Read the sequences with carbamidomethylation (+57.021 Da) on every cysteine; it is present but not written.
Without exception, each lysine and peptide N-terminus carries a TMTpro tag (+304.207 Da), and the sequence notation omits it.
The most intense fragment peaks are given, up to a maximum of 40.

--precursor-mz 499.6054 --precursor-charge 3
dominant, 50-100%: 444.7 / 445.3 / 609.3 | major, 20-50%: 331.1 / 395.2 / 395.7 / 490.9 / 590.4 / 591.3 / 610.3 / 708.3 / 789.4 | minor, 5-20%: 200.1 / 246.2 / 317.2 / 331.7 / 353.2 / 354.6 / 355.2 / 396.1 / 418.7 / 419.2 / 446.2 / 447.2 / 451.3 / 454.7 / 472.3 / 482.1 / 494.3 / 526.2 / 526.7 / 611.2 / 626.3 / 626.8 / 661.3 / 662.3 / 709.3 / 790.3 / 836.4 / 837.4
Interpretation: DVAAQVYEAAR [99%]
Mods: only the fixed ones
Molecular formula: C59[13C]7H106N16[15N]2O21
Calculated monoisotopic mass: 1495.7955 Da
Share of listed intensity explained: 64%
Bond coverage: 8 of 10
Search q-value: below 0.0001
Residues the ladder does not order: D1-A3
Fragment matches:
y(2)+ 246.2
y(3)+ 317.2
y(4)+ 446.2
y(5)+ 609.3
y(6)+ 708.3
y(6)++ 354.6
y(7)+ 836.4
y(7)++ 418.7
y(8)++ 454.7
b(3)+ 590.4
b(4)+ 661.3
b(4)++ 331.1
b(5)+ 789.4
b(5)++ 395.2
b(6)++ 444.7
b(7)++ 526.7
b(9)++ 626.8
b(10)++ 662.3
y(4)+ M+1 447.2
y(5)+ M+1 610.3
b(5)+ M+1 790.3

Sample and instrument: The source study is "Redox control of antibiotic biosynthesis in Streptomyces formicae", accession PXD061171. Species sampled: Streptomyces formicae. The sample: material: whole-cell biomass; medium: SFM agar; time: 5 days growth. Digestion protease: trypsin. Mass spectrometer Orbitrap Eclipse, fragmentation CID. Expect fragment mass errors of up to 0.5 m/z.